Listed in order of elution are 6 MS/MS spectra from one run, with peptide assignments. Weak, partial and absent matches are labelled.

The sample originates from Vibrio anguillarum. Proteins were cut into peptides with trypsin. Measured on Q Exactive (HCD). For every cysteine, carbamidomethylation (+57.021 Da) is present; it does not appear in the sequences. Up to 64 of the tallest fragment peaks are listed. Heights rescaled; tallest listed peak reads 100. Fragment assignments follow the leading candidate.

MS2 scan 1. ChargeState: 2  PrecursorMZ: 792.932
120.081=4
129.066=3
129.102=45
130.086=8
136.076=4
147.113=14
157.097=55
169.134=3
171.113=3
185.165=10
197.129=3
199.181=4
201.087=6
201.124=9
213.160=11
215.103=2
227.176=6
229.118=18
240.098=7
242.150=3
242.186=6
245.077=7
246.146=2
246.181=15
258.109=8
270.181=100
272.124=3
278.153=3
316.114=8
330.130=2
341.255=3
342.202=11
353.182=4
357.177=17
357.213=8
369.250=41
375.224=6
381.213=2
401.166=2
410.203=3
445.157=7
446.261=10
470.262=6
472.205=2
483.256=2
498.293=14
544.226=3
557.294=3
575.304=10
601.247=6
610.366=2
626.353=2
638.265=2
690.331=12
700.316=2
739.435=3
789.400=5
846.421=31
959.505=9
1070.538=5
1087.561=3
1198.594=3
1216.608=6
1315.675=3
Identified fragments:
y_1	147.113
y_2	246.181
y_3	375.224
y_4	446.261
y_5	575.304
y_6	690.331
y_7	789.400
y_8	846.421
y_9	959.505
y_10	1087.561
y_11	1216.608
y_12	1315.675
b_1	157.097
b_2	270.181
b_3	369.250
b_4	498.293
b_5	626.353
b_6	739.435
y_1-NH3	130.086
y_3-H2O	357.213
y_5-H2O	557.294
y_10-NH3	1070.538
y_11-H2O	1198.594
a_1	129.102
a_2	242.186
a_3	341.255
internal LG	171.113
internal IV-CO	185.165
internal EA	201.087
internal VE-CO	201.124
internal IV	213.160
internal VD	215.103
internal VE	229.118
internal EQ-H2O	240.098
internal QL	242.150
internal DE	245.077
internal EQ	258.109
internal GVD	272.124
internal DEA	316.114
internal EAE	330.130
internal IVE	342.202
internal VEQ	357.177
internal GVDE	401.166
internal DEAE	445.157
internal IVEQ	470.262
Putative IDs:
1) (carb)-IIVEQLGVDEAEVK [fairly high]
Protein match: Acyl carrier protein (acpV, Q4VK22)
Neutral mass: 1583.849 Da

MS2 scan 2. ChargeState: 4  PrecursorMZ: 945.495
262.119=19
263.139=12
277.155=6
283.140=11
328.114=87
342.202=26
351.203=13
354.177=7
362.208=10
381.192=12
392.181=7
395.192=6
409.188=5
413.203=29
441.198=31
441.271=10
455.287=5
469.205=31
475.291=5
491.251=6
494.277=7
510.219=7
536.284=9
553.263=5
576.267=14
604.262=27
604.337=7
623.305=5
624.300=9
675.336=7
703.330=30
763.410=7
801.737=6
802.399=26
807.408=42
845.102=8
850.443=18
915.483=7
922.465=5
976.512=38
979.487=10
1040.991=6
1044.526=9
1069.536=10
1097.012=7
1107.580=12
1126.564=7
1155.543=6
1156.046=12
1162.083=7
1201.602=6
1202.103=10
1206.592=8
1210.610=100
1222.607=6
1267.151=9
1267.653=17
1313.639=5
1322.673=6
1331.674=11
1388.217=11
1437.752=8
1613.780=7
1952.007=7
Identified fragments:
y_4	536.284
y_7	763.410
y_8	850.443
y_9	979.487
y_10	1107.580
y_11	1222.607
y_14	1613.780
y_17	1952.007
y_17++	976.512
y_19++	1069.536
y_20++	1126.564
y_21++	1162.083
y_22++	1210.610
y_23++	1267.151
y_23+++	845.102
y_24++	1331.674
y_25++	1388.217
y_26++	1437.752
b_4	413.203
b_33+++	1201.602
y_22-NH3++	1202.103
y_24-H2O++	1322.673
b_4-H2O	395.192
b_5-H2O	510.219
b_6-H2O	623.305
internal YV	263.139
internal IY	277.155
internal PAN	283.140
internal PDD	328.114
internal VIE	342.202
internal PANA	354.177
internal YVV	362.208
internal DIY	392.181
internal LPDD	441.198
internal VVIE	441.271
internal VIEI	455.287
internal PANAD	469.205
internal IYVV	475.291
internal DIYV	491.251
internal PDDIY	604.262
internal PDDIYV	703.330
y_23++ 13C	1267.653
Putative IDs:
1) SLPDDIYVVIEIPANADPIKYEVDKESGAVFVDR picked at isotope +2 [high]
Protein match: Inorganic pyrophosphatase (ppa, A0A191W6H0)
Neutral mass: 3777.951 Da (M+2 peak)

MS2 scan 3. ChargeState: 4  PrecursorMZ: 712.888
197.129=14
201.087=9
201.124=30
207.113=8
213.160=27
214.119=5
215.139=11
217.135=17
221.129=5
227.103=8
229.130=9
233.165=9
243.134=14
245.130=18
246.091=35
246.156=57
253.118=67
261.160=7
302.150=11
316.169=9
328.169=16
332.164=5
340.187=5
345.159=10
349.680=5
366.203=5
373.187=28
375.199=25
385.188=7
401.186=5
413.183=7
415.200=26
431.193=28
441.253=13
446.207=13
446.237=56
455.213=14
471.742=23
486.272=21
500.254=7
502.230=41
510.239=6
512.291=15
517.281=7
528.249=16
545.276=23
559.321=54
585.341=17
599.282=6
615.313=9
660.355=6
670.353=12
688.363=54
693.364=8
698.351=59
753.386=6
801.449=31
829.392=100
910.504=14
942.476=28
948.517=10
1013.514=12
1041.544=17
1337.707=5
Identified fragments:
y_2	246.156
y_3	375.199
y_4	446.237
y_5	559.321
y_6	688.363
y_7	801.449
y_8	948.517
b_2	201.124
b_3	332.164
b_4	446.207
b_5	545.276
y_2-NH3	229.130
y_6-H2O	670.353
b_5-NH3	528.249
b_9-NH3	1013.514
a_5	517.281
internal PEL	340.187
internal MNV	345.159
internal PFQ	373.187
internal PELD	455.213
internal PFQL	486.272
internal PFQLV	585.341
Putative IDs:
1) SLMNVPFQLVKPELDSTFLELAEAR picked at isotope +1 [fairly high]
Protein match: Phosphoserine aminotransferase (serC, A0AAW4AWH7)
Neutral mass: 2847.523 Da (M+1 peak)

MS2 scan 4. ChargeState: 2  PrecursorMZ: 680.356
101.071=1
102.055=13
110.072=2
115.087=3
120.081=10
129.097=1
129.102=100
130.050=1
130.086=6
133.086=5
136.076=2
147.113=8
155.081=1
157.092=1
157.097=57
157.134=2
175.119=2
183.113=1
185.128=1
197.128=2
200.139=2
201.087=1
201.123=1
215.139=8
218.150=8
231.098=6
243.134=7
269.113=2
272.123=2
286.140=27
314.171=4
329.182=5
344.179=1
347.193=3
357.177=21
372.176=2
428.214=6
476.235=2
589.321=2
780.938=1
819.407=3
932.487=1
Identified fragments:
y_1	147.113
y_2	218.150
y_3	347.193
y_4	476.235
y_5	589.321
y_7	819.407
y_8	932.487
b_1	157.097
b_2	286.140
b_3	357.177
b_4	428.214
y_1-NH3	130.086
y_2-H2O	200.139
y_2-NH3	201.123
a_1	129.102
a_3	329.182
internal AI-CO	157.134
internal AI	185.128
internal IT-H2O	197.128
internal EA	201.087
internal IT	215.139
internal TE	231.098
internal EL	243.134
internal EAA	272.123
internal ITE	344.179
internal ELE	372.176
imm(E)	102.055
Putative IDs:
1) (carb)-IEAAITELEEAK [fairly high]
Protein match: Chaperone protein DnaK (dnaK, A0AAW4BBY5)
Neutral mass: 1358.697 Da

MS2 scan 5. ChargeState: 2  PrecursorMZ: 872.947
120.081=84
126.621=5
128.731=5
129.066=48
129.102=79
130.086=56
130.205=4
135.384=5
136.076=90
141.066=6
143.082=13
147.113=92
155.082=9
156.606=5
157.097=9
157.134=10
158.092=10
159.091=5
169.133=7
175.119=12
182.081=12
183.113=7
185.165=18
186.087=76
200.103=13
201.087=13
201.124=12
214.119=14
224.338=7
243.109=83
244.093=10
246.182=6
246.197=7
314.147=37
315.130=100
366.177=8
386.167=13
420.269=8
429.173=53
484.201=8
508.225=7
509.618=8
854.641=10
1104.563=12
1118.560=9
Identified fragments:
y_1	147.113
y_2	246.182
y_10	1104.563
b_2	186.087
b_3	243.109
b_4	314.147
b_5	429.173
y_1-H2O	129.102
y_1-NH3	130.086
a_2	158.092
internal AGA	200.103
internal GAD	244.093
internal AGAD	315.130
Putative IDs:
1) (carb)-AAGADLVGMEDLAELVK [low]
Neutral mass: 1743.879 Da

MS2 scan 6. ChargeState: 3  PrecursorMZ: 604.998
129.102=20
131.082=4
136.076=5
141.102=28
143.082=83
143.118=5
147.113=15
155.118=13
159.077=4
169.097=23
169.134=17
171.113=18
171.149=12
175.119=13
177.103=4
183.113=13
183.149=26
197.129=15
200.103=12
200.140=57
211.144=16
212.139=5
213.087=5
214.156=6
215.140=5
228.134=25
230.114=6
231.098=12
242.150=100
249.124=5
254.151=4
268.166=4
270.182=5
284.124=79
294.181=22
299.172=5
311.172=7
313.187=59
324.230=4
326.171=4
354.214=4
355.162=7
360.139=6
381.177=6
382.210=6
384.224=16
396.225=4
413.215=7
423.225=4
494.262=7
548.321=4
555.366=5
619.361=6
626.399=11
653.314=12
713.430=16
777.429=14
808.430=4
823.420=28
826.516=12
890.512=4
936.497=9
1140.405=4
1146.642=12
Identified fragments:
y_1	147.113
y_2	294.181
y_3	423.225
y_5	653.314
y_7	823.420
y_8	936.497
y_10	1146.642
b_1	143.082
b_2	242.150
b_3	313.187
b_4	384.224
y_1-H2O	129.102
a_2	214.156
internal PAD	284.124
internal AAPA	311.172
internal PIL	324.230
internal DPI	326.171
internal APAD	355.162
internal TEE	360.139
internal PADP	381.177
internal PADPI	494.262
Putative IDs:
1) (carb)-VVAAPADPILGLTEEFK [fairly high]
Neutral mass: 1811.972 Da